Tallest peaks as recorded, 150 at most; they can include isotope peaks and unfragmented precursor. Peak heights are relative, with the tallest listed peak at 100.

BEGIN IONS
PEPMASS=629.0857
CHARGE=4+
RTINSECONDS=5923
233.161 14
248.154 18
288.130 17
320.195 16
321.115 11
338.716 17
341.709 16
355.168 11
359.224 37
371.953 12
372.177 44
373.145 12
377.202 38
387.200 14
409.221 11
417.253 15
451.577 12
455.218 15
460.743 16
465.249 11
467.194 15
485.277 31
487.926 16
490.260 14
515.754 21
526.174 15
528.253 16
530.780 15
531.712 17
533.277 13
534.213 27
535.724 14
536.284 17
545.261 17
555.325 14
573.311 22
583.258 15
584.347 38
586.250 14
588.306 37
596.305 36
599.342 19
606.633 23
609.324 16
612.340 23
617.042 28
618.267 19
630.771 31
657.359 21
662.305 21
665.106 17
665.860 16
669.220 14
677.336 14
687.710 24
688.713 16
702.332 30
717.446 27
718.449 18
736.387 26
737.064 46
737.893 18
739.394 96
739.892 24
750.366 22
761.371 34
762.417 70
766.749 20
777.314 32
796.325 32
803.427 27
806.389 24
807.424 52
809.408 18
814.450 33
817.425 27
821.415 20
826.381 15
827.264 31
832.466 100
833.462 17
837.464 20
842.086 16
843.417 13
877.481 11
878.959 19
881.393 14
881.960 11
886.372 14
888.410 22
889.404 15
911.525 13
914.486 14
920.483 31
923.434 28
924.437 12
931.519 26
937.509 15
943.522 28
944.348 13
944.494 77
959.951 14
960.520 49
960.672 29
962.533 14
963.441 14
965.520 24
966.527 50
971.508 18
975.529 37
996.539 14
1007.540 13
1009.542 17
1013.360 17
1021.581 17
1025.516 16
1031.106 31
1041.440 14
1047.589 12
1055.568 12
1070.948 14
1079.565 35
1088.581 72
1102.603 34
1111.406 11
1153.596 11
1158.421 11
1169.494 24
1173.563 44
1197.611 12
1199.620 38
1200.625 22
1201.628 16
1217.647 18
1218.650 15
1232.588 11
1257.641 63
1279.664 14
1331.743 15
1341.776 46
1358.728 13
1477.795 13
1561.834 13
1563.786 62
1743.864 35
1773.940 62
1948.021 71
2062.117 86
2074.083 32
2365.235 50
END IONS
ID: FASFIDKVQFLEQQN(deam)KVLETK (prob. 0.95)
Molecular formula: C116H181N27O35
Intensity explained: 25%
Bonds covered: 13 of 20
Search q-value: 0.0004
From protein: Keratin, type II cytoskeletal 4 (KRT4, P19013)
Residues whose order the peaks leave open: F1-F4, D6-K7, K16-L18, T20-K21
Ions assigned: 248.154 -> y2 | 288.130 -> b3-H2O | 359.224 -> y6(2+) | 377.202 -> y3 | 536.284 -> y9-NH3(2+) | 609.324 -> y10(2+) | 657.359 -> y11-NH3(2+) | 665.860 -> y11(2+) | 687.710 -> y17(3+) | 717.446 -> y6 | 718.449 -> y6 M+1 | 739.394 -> y12(2+) | 739.892 -> y12(2+) M+1 | 803.427 -> y13(2+) | 809.408 -> b7 | 814.450 -> y7-H2O | 832.466 -> y7 | 833.462 -> y7 M+1 | 943.522 -> y8-NH3 | 960.520 -> y8 | 965.520 -> y16-H2O(2+) | 1088.581 -> y9 | 1199.620 -> y10-H2O | 1200.625 -> y10-H2O M+1 | 1201.628 -> y10-H2O M+2 | 1217.647 -> y10 | 1218.650 -> y10 M+1 | 1279.664 -> b11-NH3 | 1477.795 -> y12 | 1948.021 -> y16

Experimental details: Source species: Homo sapiens. Digest: trypsin. The instrument was timsTOF Pro 2.